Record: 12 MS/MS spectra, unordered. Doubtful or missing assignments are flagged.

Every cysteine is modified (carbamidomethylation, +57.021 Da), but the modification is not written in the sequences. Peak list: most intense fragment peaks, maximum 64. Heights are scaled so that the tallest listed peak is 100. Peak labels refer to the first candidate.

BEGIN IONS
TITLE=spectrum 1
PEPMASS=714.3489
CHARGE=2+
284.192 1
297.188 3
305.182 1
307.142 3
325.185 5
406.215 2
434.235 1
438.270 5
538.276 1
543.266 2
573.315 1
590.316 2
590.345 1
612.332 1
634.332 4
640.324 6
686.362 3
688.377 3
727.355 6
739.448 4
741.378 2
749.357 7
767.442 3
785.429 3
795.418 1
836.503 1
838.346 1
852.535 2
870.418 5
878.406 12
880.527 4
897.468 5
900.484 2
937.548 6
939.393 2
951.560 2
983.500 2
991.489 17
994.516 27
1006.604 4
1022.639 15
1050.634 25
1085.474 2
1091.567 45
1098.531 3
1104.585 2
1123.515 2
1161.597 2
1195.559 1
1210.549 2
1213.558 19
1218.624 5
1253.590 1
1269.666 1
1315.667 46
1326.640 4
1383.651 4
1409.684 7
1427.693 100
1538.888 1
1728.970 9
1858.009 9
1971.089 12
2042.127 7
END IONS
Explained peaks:
305.18 → y3 +SAK
741.38 → y7
870.42 → y8 +E
983.50 → y9 +L
1098.53 → y10 +D
1213.56 → y11 +D
1326.64 → y12 +I
838.35 → b7
939.39 → b8 +T
1123.52 → b10 +LA
1210.55 → b11 +S
1427.69 → prec
Possible identities:
#1 TIDDLEETLASAK, carrying a sodium ion in place of a proton (+21.982 Da) at an undetermined site 40%

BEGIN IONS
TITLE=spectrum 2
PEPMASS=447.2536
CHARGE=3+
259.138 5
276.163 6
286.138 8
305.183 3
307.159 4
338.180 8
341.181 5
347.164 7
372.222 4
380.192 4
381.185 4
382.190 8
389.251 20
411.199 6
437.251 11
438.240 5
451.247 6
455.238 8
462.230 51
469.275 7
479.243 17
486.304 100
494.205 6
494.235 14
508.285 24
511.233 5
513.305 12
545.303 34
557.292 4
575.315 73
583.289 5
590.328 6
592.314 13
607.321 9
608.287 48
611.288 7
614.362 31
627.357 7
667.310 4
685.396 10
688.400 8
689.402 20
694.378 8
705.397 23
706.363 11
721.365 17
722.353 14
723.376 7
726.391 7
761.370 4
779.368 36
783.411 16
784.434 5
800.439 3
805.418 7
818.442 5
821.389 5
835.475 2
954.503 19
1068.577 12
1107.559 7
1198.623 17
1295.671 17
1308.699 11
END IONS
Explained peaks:
276.16 → y2 +TR
389.25 → y3 +I
486.30 → y4 +P
614.36 → y6 +GA
685.40 → y7 +A
338.18 → b3 +TVH
437.25 → b4 +V
508.29 → b5 +A
726.39 → b7 +FA
783.41 → b8 +G
259.14 → y2-NH3
372.22 → y3-NH3
469.28 → y4-NH3
455.24 → int(HVAF)
Possible identities:
#1 TVHVAFAGAPITR 99%
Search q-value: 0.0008 | From protein: Filamin-C (FLNC, Q14315) | Residues: 449-461 | Protein's organism: Homo sapiens

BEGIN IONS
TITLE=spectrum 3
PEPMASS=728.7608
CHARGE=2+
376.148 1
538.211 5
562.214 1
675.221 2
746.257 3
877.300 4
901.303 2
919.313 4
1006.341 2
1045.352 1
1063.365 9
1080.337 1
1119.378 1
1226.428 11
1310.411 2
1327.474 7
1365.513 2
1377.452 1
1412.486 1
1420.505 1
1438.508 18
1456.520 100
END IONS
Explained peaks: none
Possible identities: none found

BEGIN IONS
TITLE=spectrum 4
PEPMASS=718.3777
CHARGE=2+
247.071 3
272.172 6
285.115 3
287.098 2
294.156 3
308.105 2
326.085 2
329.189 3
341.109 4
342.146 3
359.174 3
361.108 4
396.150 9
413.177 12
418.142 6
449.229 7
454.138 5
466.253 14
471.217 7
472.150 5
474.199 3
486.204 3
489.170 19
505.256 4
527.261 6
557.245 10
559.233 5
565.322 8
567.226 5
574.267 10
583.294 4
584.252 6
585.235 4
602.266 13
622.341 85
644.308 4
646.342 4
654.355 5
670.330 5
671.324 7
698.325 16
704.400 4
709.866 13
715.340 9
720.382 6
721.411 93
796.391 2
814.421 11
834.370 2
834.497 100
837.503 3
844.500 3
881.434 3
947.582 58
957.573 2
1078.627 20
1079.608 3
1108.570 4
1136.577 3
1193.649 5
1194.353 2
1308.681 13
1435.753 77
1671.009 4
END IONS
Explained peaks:
272.17 → y2 +PR
329.19 → y3 +G
466.25 → y4 +H
565.32 → y5 +V
622.34 → y6 +G
721.41 → y7 +V
834.50 → y8 +L
947.58 → y9 +L
1078.63 → y10 +M
1193.65 → y11 +N(deam)
654.36 → y12 2+ +N
489.17 → b5
602.27 → b6 +L
715.34 → b7 +L
814.42 → b8 +V
449.23 → y4-NH3
341.11 → b4-NH3
472.15 → b5-NH3
584.25 → b6-H2O
585.24 → b6-NH3
698.33 → b7-NH3
796.39 → b8-H2O
574.27 → a6
709.87 → prec-NH3 2+
1435.75 → prec
287.10 → int(GNN(deam))
294.16 → int(GVH)
418.14 → int(GNN(deam)M)
Possible identities:
#1 AGNN(deam)MLLVGVHGPR 90%
#2 AGN(deam)NMLLVGVHGPR 5%
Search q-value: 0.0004 | From protein: Filamin-A (FLNA, P21333) | Residues: 2585-2598 | Protein's organism: Homo sapiens

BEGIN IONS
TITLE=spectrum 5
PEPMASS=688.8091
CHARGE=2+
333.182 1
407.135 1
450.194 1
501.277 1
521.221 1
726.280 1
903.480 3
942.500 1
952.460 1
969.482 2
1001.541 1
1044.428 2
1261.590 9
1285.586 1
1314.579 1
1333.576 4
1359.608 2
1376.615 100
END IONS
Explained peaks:
333.18 → y3 +GTR
969.48 → y8
1261.59 → y10 +YE
521.22 → b4
1044.43 → b8
726.28 → y6-NH3
952.46 → y8-NH3
1376.62 → prec
Possible identities:
#1 DYELLCLDGTR with a sodium ion in place of a proton (+21.982 Da); the site is not settled 40%

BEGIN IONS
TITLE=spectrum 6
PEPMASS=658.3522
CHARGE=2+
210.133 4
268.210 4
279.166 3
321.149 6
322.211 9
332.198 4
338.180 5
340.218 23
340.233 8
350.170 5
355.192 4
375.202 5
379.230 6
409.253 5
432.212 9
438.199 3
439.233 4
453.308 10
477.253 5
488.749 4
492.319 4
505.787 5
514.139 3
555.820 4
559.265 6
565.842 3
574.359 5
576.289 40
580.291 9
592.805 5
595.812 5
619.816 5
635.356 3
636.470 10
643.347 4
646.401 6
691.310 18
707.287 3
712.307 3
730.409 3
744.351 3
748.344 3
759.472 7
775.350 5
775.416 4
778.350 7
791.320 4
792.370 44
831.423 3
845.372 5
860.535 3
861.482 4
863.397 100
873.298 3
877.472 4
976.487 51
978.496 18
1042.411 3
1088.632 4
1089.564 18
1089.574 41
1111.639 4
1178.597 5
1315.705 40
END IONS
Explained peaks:
338.18 → y2 +YR
439.23 → y3 +T
576.29 → y4 +H
691.31 → y5 +D
792.37 → y6 +T
863.40 → y7 +A
432.21 → y7 2+
976.49 → y8 +I
488.75 → y8 2+
1089.57 → y9 +I
340.22 → b3 +(+26)-LSI
453.31 → b4 +I
877.47 → b8
321.15 → y2-NH3
559.27 → y4-NH3
775.35 → y6-NH3
580.29 → y10-NH3 2+
322.21 → b3-H2O
1315.71 → prec
Possible identities:
#1 (+26)-LSIIATDHTYR 80%

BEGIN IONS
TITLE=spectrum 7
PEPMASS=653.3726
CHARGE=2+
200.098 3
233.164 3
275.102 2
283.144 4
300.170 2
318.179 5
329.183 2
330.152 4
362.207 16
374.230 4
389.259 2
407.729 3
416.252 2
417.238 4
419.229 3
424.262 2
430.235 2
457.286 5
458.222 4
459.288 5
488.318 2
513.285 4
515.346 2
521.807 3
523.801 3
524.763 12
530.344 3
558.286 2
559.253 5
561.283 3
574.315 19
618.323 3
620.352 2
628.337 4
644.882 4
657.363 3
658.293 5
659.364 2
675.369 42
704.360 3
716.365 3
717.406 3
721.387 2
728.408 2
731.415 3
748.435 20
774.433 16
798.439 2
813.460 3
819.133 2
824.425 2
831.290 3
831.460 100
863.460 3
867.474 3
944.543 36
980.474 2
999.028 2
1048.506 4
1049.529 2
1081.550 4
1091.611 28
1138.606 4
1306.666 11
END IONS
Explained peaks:
459.29 → y4
574.32 → y5 +N(deam)
675.37 → y6 +T
774.43 → y7 +V
831.46 → y8 +G
944.54 → y9 +L
1091.61 → y10 +F
362.21 → b3 +TLF
329.18 → y3-NH3
657.36 → y6-H2O
813.46 → y8-H2O
457.29 → b4-H2O
318.18 → int(FLG)
458.22 → int(TN(deam)LQ)
Possible identities:
#1 TLFLGVTN(deam)LQAK 95%
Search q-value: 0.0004 | From protein: Collagen alpha-1(XIV) chain (COL14A1, Q05707) | Residues: 917-928 | Protein's organism: Homo sapiens

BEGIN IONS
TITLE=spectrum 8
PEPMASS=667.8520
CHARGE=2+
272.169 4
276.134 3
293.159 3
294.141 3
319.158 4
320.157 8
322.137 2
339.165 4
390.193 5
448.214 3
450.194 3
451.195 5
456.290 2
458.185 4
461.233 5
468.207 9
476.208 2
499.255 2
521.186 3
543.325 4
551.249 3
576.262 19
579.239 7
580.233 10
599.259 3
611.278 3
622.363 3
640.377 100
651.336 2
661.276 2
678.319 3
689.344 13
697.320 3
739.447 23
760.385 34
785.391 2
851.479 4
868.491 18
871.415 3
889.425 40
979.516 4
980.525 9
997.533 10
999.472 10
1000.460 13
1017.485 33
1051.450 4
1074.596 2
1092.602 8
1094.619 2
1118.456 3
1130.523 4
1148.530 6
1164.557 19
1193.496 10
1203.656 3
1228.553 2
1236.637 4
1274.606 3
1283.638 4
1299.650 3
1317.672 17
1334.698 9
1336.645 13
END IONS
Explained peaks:
272.17 → y2 +PR
456.29 → y4 +AL
543.33 → y5 +S
640.38 → y6 +P
739.45 → y7 +V
868.49 → y8 +E
979.52 → y9 +E(-h2o)
1092.60 → y10 +L
622.36 → y6-H2O
1074.60 → y10-H2O
1203.66 → y11-NH3
339.17 → b3-NH3
450.19 → b4-NH3
579.24 → b5-NH3
678.32 → b6-NH3
1334.70 → prec
Possible identities:
#1 NQLE(-h2o)EVPSALPR 80%

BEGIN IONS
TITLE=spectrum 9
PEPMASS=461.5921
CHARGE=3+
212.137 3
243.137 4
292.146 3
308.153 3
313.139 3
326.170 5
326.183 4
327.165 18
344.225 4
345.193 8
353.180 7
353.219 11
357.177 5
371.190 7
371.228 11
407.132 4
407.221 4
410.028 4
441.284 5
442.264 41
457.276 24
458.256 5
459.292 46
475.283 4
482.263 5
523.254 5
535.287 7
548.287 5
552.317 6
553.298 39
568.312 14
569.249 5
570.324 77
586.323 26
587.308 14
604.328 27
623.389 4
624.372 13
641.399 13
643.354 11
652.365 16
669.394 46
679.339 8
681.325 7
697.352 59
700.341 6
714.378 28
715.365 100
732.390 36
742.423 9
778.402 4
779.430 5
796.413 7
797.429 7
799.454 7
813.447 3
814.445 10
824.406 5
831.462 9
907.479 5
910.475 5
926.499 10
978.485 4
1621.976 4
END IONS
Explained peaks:
457.28 → y4
586.32 → y5 +E
714.38 → y6 +Q
813.45 → y7 +V
407.22 → y7 2+
371.23 → b3 +KLE
442.26 → b4 +A
570.32 → b5 +Q
669.39 → b6 +V
926.50 → b8 +QE
326.18 → y3-H2O
327.17 → y3-NH3
568.31 → y5-H2O
697.35 → y6-NH3
796.41 → y7-NH3
353.22 → b3-H2O
552.32 → b5-H2O
553.30 → b5-NH3
652.37 → b6-NH3
779.43 → b7-H2O
641.40 → a6
353.18 → int(QEL-H2O)
357.18 → int(VQE)
371.19 → int(QEL)
Possible identities:
#1 KLEAQVQELQS(-h2o)K 85%
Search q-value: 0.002 | From protein: Myosin-11 (MYH11, P35749) | Residues: 1256-1267 | Protein's organism: Homo sapiens

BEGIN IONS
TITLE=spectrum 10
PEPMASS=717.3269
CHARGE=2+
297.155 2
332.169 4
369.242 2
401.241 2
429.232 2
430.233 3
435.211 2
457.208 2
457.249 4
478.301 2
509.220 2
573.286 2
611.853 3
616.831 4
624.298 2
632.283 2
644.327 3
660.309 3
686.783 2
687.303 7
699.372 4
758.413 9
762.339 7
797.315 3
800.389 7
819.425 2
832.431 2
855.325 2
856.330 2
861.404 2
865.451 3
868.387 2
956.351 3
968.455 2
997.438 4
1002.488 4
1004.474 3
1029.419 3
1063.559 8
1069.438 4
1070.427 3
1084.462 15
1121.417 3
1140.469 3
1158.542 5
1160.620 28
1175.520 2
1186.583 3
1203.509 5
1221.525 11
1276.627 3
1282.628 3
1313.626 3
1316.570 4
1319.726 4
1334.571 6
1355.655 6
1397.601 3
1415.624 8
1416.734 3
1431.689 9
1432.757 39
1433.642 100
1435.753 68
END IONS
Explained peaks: none
Possible identities: unassigned

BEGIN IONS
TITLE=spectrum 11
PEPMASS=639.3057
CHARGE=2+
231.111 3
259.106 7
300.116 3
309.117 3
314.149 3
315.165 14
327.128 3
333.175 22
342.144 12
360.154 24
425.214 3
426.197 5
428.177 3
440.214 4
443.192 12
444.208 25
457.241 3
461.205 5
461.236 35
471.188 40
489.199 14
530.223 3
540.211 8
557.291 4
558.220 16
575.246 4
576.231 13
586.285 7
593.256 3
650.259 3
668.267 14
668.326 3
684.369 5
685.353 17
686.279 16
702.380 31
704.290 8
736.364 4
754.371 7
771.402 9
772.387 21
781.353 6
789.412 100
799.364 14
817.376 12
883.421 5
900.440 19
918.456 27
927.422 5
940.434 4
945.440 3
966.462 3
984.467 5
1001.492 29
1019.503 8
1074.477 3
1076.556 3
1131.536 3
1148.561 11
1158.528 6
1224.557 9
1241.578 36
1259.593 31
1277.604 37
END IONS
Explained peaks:
333.18 → y3 +EGK
461.24 → y4 +Q
702.38 → y6 +QL
789.41 → y7 +S
918.46 → y8 +E
1001.49 → y9 +T(-h2o)
1148.56 → y10 +F
360.15 → b3 +EFT(-h2o)
489.20 → b4 +E
576.23 → b5 +S
704.29 → b6 +Q
817.38 → b7 +L
945.44 → b8 +Q
1074.48 → b9 +E
315.17 → y3-H2O
444.21 → y4-NH3
557.29 → y5-NH3
684.37 → y6-H2O
685.35 → y6-NH3
771.40 → y7-H2O
772.39 → y7-NH3
900.44 → y8-H2O
984.47 → y9-NH3
1131.54 → y10-NH3
259.11 → b2-H2O
342.14 → b3-H2O
471.19 → b4-H2O
558.22 → b5-H2O
686.28 → b6-H2O
799.36 → b7-H2O
927.42 → b8-H2O
461.21 → a4
1277.60 → prec
231.11 → int(FT(-h2o))
428.18 → int(T(-h2o)ESQ)
457.24 → int(SQLQ)
Possible identities:
#1 EFT(-h2o)ESQLQEGK 80%
#2 E(-h2o)FTESQLQEGK 5%
From protein: Transgelin (TAGLN, Q01995) | Residues: 162-172 | Protein's organism: Homo sapiens

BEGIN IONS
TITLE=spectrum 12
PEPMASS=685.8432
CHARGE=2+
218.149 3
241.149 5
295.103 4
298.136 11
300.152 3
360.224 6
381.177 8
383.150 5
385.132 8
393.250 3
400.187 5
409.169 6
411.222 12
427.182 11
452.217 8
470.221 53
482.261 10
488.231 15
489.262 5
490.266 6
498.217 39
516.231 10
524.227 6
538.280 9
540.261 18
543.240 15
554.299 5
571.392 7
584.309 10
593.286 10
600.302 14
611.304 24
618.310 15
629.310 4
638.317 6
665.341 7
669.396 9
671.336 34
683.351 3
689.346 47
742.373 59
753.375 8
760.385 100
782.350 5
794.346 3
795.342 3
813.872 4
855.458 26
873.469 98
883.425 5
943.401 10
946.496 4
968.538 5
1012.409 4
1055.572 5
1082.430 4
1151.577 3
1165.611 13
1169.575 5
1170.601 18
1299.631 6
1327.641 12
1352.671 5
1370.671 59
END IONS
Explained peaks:
218.15 → y2 +AK
360.22 → y4 +AA
489.26 → y5 +E
618.31 → y6 +E
689.35 → y7 +A
760.39 → y8 +A
873.47 → y9 +L
1055.57 → y11 +S(-h2o)L
1170.60 → y12 +D
1299.63 → y13 +E
385.13 → b4
498.22 → b5 +L
611.30 → b6 +L
753.38 → b8 +AA
600.30 → y6-H2O
671.34 → y7-H2O
742.37 → y8-H2O
855.46 → y9-H2O
968.54 → y10-H2O
593.29 → b6-H2O
470.22 → a5
1370.67 → prec
411.22 → int(DS(-h2o)LL)
427.18 → int(EDS(-h2o)L)
Possible identities:
#1 AEDS(-h2o)LLAAEEAAAK 40%
#2 AED(-h2o)SLLAAEEAAAK 15%

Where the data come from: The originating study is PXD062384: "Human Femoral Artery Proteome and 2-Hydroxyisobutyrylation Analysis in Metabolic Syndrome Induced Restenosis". Sample source (organism): Homo sapiens. Digestion of the proteins employed trypsin. The data come from timsTOF Pro. These are deconvoluted peaks, so an ion of higher charge, the precursor included, can appear at its 1+ m/z.